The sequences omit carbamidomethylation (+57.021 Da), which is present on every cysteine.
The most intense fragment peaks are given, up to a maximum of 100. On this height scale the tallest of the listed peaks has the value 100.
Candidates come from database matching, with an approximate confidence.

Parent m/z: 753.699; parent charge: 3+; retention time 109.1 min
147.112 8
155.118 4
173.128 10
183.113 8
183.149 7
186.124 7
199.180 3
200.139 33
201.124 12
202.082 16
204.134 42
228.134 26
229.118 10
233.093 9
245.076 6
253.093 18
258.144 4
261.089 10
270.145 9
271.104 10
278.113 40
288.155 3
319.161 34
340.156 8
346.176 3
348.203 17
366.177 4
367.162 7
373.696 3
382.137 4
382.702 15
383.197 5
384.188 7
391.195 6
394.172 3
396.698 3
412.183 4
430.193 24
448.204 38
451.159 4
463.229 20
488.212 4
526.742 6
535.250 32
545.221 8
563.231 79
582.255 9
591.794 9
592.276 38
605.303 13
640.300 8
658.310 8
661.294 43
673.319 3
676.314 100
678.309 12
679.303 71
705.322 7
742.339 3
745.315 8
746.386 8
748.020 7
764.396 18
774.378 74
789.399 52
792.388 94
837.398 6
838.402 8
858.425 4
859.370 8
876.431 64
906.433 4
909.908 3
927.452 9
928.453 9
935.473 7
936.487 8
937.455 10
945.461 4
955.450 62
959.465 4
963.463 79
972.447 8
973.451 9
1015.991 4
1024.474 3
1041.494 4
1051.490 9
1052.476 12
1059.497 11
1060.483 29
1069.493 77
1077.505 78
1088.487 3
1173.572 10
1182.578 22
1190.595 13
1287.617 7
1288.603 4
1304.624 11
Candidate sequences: {"PLHDESIYNLNSSLLDEDGK": "99%"}
Calculated mass: 2258.0703 Da | Intensity explained: 86% | Bond coverage: 17 of 19 | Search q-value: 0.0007
Explained peaks: 147.112 = y1; 173.128 = SI-CO internal; 183.113 = SI-H2O internal; 183.149 = a2; 186.124 = y2-H2O; 200.139 = NL-CO internal; 201.124 = SI internal; 202.082 = NS internal; 204.134 = y2; 228.134 = NL internal; 229.118 = LD internal; 245.076 = DE internal; 253.093 = HD internal; 270.145 = SSL-H2O internal; 278.113 = YN internal; 288.155 = SSL internal; 319.161 = y3; 340.156 = b6^2; 348.203 = b3; 366.177 = LHD internal; 382.137 = HDE internal; 391.195 = IYN internal; 396.698 = b7^2; 430.193 = y4-H2O; 448.204 = y4; 463.229 = b4; 526.742 = b9-NH3^2; 535.250 = b9^2; 545.221 = y5-H2O; 563.231 = y5; 591.794 = b10^2; 592.276 = b5; 640.300 = b11-NH3^2; 658.310 = y6-H2O; 661.294 = b6-H2O; 676.314 = y6; 679.303 = b6; 748.020 = prec-NH3^3; 764.396 = a7; 774.378 = b7-H2O; 789.399 = y7; 792.388 = b7; 858.425 = y8-H2O; 876.431 = y8; 927.452 = a8; 928.453 = a8 13C; 945.461 = y9-H2O; 955.450 = b8; 963.463 = y9; 1041.494 = a9; 1051.490 = b9-H2O; 1052.476 = b9-NH3; 1059.497 = y10-H2O; 1060.483 = y10-NH3; 1069.493 = b9; 1077.505 = y10; 1173.572 = y11-NH3; 1182.578 = b10; 1190.595 = y11; 1287.617 = y12-NH3; 1304.624 = y12

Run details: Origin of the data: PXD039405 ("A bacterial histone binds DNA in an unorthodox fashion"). Sample conditions: organism: Bdellovibrio bacteriovorus; material: cells; extract: whole cell extract; method: Q Exactive, HCD, 120 min gradient. Peptides were produced with trypsin as the protease. Acquired with HCD fragmentation.